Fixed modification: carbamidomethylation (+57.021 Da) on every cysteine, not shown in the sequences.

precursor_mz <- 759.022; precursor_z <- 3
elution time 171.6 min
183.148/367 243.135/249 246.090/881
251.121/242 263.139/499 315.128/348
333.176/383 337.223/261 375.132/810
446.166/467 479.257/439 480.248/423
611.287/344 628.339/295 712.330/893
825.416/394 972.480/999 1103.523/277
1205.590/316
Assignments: y8 972.480, y6 712.330, b2 246.090, b3 375.132, b4 446.166, internal PGPIN 479.257, y4 480.248, y7 825.416, y3 333.176, internal NEA 315.128, y5 611.287, y9 1103.523
Assignment: MNEAPGPINFTMFLTMFGEK
Conf.: 99%
Modified residues: none
Calculated mass: 2274.0523 Da
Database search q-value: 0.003
Cleavage: one end was not made by the enzyme

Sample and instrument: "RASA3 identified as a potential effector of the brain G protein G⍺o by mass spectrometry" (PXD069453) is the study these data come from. The sample derives from Mus musculus. Enzyme: trypsin. Acquisition instrument: Q Exactive Plus.